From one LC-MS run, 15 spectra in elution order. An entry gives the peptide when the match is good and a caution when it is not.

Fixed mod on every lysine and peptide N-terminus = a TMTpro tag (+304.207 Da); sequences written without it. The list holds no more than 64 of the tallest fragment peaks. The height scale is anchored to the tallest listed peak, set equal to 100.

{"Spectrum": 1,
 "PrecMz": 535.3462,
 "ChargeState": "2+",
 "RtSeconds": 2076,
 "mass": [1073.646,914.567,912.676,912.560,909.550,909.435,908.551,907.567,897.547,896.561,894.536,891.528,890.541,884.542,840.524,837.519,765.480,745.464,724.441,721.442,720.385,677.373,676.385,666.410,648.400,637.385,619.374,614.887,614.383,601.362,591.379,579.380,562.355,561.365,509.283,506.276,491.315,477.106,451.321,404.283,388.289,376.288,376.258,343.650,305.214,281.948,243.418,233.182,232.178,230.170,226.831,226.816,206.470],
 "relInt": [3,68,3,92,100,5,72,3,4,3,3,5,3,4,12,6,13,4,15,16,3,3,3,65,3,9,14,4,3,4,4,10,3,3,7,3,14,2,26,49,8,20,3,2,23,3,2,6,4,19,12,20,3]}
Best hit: no confident match
Precursor neutral mass: 1068.678 Da

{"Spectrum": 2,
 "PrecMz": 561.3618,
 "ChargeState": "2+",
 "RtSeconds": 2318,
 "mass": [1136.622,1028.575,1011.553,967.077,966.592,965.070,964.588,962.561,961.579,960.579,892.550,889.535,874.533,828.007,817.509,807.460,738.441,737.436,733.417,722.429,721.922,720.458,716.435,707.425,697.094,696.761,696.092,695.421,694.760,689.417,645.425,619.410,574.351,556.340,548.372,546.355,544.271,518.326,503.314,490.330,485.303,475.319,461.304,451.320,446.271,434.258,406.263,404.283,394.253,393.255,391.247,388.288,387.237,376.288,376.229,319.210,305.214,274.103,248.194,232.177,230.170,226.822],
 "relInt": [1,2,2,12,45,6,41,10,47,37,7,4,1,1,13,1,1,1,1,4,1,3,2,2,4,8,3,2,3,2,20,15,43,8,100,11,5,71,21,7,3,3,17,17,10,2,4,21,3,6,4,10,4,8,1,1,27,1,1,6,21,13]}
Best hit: no peptide assigned
Precursor neutral mass: 1120.709 Da

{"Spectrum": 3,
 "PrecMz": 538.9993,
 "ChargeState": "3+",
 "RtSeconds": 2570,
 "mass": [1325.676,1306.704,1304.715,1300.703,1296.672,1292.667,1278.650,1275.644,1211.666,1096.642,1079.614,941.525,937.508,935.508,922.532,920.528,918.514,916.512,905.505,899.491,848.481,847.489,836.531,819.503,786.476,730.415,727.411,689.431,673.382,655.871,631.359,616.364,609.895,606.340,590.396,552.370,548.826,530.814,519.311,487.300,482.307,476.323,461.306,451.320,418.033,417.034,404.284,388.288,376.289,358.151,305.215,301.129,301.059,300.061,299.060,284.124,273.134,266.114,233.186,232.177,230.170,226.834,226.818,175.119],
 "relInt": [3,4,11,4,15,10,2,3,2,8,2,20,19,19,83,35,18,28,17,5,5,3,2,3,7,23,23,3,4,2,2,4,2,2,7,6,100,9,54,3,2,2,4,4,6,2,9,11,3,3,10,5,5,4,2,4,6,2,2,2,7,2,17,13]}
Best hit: unassigned
Precursor neutral mass: 1613.976 Da

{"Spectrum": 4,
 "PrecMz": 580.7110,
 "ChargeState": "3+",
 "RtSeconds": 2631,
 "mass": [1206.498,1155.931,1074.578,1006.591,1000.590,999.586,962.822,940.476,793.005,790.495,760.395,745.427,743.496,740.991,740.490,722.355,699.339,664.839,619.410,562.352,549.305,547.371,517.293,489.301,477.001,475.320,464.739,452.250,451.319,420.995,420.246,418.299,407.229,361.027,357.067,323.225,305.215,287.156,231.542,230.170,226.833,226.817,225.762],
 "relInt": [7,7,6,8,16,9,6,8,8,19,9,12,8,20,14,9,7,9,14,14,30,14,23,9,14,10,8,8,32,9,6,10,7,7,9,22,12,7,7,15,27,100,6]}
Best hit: no peptide assigned
Precursor neutral mass: 1739.111 Da

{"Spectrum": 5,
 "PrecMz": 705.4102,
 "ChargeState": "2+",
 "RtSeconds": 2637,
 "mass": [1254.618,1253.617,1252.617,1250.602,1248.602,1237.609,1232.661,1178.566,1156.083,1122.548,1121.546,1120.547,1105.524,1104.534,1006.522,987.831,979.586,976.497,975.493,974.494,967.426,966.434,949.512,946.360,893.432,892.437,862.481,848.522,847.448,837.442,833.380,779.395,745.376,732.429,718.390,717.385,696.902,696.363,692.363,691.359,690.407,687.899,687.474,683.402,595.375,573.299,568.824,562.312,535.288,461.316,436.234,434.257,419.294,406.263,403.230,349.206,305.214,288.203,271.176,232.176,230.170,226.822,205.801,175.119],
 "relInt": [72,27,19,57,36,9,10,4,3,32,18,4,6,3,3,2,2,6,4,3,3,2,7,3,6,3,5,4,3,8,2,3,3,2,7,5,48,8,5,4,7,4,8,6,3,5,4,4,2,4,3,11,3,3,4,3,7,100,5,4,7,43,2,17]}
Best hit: no reliable match
Precursor neutral mass: 1408.806 Da
A peptide near this m/z would explain some peaks: EQESNLDLR, 2+, precursor 704.37. Ions: 175.119: y1, 288.203: y2, 403.230: y3, 562.312: b2, 691.359: b3, 717.385: y6, 892.437: b5, 974.494: y8, 1120.547: b7

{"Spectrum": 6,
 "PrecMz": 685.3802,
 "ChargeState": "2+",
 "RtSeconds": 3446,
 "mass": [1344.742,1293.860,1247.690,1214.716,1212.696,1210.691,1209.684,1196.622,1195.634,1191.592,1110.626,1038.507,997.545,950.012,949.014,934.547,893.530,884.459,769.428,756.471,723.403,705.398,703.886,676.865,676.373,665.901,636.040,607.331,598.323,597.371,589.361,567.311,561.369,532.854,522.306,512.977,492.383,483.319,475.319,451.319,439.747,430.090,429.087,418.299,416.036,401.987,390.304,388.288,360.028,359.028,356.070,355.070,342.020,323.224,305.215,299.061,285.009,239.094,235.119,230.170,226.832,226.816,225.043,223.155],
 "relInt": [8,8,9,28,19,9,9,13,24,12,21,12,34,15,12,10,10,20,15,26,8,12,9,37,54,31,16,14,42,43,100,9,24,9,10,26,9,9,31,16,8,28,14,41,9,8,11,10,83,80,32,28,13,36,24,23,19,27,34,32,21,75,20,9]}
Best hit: not identified
Precursor neutral mass: 1368.746 Da

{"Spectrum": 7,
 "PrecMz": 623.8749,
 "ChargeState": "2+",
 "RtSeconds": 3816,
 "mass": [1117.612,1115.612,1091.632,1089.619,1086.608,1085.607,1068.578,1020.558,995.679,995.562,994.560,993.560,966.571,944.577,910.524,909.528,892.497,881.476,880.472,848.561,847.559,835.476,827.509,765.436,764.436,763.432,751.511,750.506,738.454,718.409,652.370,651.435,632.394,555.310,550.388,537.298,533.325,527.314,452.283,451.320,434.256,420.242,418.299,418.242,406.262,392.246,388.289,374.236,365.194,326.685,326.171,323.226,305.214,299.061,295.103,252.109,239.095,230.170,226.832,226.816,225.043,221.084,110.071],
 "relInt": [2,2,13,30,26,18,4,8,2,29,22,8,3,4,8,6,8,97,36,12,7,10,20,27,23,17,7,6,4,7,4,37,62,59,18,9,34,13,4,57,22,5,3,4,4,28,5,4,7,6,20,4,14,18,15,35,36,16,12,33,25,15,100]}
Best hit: no confident match
Precursor neutral mass: 1245.735 Da
A peptide near this m/z would explain some peaks: EVVMAGQPVTVK, 3+, precursor 622.70. Ions: 451.320: y1, 533.325: b2, 550.388: y2, 632.394: b3, 651.435: y3, 750.506: y4, 763.432: b4, 847.559: y5

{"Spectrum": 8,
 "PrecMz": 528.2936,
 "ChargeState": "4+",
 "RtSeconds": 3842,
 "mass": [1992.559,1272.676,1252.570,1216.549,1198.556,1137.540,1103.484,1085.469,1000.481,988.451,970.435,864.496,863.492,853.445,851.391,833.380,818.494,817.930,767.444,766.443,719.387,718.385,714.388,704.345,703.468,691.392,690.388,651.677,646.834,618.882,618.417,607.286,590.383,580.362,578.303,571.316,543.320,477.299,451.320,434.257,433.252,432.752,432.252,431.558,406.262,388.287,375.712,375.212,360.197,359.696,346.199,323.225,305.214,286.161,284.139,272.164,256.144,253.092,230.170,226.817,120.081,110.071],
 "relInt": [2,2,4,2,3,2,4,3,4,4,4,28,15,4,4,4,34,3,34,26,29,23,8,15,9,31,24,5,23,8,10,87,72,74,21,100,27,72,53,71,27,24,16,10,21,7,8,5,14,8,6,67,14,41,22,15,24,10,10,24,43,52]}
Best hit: no reliable match
Precursor neutral mass: 2109.145 Da

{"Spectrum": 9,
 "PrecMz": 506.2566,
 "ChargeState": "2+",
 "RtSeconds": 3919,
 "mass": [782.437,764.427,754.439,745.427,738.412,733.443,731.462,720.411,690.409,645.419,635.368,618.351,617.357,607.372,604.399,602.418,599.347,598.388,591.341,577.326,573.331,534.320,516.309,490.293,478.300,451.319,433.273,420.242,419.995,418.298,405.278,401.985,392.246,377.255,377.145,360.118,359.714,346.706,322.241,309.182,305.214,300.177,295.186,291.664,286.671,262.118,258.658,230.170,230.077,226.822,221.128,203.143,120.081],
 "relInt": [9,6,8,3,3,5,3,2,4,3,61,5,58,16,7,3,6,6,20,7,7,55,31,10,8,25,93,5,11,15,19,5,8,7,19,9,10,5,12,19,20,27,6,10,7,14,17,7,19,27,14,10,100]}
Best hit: unassigned
Precursor neutral mass: 1010.499 Da

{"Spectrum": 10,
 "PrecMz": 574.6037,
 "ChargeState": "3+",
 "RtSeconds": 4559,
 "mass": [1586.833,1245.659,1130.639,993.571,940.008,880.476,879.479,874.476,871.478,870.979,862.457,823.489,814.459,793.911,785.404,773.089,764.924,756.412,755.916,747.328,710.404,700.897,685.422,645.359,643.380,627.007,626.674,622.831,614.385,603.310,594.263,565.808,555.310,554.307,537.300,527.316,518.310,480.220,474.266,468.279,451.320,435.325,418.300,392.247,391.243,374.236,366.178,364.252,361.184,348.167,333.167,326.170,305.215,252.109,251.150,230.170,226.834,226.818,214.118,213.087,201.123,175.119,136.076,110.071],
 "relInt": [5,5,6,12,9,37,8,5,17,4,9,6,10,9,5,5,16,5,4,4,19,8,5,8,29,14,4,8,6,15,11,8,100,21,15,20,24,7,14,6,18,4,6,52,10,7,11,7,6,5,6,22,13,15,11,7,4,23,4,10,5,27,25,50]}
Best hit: none found
Precursor neutral mass: 1720.789 Da

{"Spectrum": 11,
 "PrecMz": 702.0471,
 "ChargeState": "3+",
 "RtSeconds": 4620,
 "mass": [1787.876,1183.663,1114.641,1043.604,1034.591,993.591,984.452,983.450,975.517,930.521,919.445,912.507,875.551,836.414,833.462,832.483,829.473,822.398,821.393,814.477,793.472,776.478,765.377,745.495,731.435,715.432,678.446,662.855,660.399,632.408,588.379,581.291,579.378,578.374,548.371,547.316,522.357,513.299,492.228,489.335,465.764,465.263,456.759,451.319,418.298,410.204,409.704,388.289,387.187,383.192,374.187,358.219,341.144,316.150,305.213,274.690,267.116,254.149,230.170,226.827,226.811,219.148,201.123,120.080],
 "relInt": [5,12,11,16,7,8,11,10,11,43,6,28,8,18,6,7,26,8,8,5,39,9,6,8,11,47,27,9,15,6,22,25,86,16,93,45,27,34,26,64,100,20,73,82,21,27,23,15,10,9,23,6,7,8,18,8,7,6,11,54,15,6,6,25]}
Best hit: EM[Oxidation]PSAM[Oxidation]FVVDLPK - 99%
Formula: C82[13C]14H156N16[15N]4O27S2 | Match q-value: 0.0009 | From protein: Small ribosomal subunit protein uS2 (rpsB, Q6MGY6) | Protein positions: 156-168 | Precursor neutral mass: 2103.119 Da | Residues the ladder does not order: E1-M2, P3-S4, F7-V8, D10-L11
What each peak is: 548.371: y2, 451.319: y1, 120.080: immonium F, 581.291: b2, 305.213: whole tag, 836.414: b5, 984.452: b6 isotope, 983.450: b6, 776.478: y4, 875.551: y5, 274.690: y2²⁺, 919.445: b6-CH4SO, 765.377: b4

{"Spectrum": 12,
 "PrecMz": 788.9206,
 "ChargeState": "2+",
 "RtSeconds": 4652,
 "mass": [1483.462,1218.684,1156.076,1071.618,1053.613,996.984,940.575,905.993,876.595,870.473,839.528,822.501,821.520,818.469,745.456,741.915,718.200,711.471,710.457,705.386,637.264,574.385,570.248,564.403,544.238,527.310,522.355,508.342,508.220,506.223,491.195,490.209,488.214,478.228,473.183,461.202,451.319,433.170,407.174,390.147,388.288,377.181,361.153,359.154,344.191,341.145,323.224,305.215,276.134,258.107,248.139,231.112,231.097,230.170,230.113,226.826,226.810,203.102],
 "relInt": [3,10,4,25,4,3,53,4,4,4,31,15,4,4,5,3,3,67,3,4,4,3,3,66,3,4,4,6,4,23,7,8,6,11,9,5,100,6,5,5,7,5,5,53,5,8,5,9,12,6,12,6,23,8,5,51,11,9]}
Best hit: unknown
Precursor neutral mass: 1575.827 Da

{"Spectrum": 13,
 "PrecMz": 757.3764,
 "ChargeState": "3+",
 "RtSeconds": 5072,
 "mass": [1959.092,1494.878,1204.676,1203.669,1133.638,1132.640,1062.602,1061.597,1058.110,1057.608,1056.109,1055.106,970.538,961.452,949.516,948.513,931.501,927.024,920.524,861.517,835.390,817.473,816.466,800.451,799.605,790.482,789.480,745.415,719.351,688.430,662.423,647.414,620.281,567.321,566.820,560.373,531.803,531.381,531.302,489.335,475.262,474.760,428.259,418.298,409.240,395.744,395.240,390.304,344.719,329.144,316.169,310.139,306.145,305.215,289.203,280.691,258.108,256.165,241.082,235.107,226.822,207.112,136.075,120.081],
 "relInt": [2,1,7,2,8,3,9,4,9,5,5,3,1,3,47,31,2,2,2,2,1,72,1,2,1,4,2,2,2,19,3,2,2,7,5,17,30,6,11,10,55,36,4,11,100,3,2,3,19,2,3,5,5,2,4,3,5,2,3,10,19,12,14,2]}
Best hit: IIMQAFDADGNAVMNEAR - 90%
Formula: C90[13C]7H157N25[15N]2O31S2 | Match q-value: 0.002 | From protein: Lipoprotein (Bd1981, Q6MLM6) | Protein positions: 134-151 | Precursor neutral mass: 2269.107 Da | Residues the ladder does not order: F6-D9, G10-A12, M14-R18
What each peak is: 418.298: b1, 531.381: b2, 790.482: b4, 662.423: b3, 390.304: a1, 961.452: y9, 861.517: b5, 305.215: whole tag, 620.281: y5, 120.081: immonium F, 719.351: y6

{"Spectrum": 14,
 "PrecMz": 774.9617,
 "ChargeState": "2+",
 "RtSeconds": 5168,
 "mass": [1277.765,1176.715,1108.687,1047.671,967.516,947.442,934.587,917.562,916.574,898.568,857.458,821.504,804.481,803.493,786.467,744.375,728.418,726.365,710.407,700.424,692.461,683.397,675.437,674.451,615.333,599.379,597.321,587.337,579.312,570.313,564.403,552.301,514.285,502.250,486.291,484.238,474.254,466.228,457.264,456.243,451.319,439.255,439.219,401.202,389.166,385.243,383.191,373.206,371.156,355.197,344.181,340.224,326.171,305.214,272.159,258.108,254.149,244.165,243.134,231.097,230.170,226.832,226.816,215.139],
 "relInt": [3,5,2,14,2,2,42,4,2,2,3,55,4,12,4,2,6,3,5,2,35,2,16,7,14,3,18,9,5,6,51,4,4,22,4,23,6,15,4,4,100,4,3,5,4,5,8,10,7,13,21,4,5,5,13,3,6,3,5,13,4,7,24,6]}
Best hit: none found
Precursor neutral mass: 1547.909 Da

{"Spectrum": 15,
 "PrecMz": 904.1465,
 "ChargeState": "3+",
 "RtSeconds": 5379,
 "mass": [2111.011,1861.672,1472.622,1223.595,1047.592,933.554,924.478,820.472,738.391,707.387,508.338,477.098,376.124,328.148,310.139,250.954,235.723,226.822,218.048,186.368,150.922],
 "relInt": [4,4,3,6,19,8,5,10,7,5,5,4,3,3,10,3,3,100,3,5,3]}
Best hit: no peptide assigned
Precursor neutral mass: 2709.418 Da

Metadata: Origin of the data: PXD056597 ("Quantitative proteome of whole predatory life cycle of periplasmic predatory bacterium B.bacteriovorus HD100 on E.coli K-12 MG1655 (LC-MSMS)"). Derived from Bdellovibrio bacteriovorus HD100. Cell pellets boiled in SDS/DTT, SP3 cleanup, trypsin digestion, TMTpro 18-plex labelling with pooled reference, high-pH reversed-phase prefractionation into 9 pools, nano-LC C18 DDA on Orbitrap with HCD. Proteolysis: trypsin. Instrument used: Orbitrap Fusion Lumos.